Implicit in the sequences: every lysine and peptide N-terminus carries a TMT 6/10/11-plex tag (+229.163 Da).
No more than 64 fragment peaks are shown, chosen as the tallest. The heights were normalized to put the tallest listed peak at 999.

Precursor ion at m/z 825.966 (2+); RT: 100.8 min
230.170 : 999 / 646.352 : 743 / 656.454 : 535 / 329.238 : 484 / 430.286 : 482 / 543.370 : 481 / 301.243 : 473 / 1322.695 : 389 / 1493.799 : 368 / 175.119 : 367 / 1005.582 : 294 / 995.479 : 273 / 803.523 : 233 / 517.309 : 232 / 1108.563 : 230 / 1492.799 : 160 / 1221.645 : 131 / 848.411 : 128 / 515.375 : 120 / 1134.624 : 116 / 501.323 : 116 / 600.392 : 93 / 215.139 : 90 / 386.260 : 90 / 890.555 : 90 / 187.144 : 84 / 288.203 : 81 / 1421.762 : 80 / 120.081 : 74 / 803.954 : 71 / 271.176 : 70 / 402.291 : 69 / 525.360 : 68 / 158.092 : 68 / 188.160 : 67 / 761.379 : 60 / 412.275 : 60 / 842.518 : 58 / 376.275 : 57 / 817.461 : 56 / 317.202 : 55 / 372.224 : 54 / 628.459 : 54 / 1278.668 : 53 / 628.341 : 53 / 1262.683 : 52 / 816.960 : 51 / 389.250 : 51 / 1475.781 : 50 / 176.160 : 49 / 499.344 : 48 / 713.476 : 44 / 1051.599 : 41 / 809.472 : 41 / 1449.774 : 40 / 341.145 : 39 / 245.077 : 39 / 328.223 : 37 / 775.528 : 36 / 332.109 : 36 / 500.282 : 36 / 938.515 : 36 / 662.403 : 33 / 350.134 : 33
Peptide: VTLLFSDEQTLR - 99%
Formula: C71[13C]4H124N17[15N]O23
Share of listed intensity explained: 83%
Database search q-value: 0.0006
Protein match: Cellular repressor of E1A-stimulated genes CREG (CREG, O76804)
Species: Drosophila melanogaster
Observed mass: 1649.917 Da
Order not shown by the fragments: none
Assignments:
120.081  imm F
158.092  y1-NH3+
175.119  y1+
187.144  int. TL-CO
215.139  int. TL
230.170  whole tag
245.077  int. DE
271.176  y2-NH3+
288.203  y2+
301.243  a1+
328.223  int. TLL
329.238  b1+
332.109  int. SDE
350.134  int. FSD
372.224  y3-NH3+
389.250  y3+
402.291  a2+
412.275  b2-H2O+
430.286  b2+
500.282  y4-NH3+
515.375  a3+
517.309  y4+
525.360  b3-H2O+
543.370  b3+
628.341  y5-H2O+
628.459  a4+
646.352  y5+
656.454  b4+
761.379  y6+
775.528  a5+
803.523  b5+
816.960  prec-H2O++
817.461  prec-NH3++
848.411  y7+
890.555  b6+
995.479  y8+
1005.582  b7+
1108.563  y9+
1134.624  b8+
1221.645  y10+
1262.683  b9+
1322.695  y11+

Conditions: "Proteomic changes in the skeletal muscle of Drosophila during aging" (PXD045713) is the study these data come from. Organism: Drosophila melanogaster. Cleavage enzyme: trypsin. The instrument in this experiment was Orbitrap Fusion; ions were fragmented by HCD.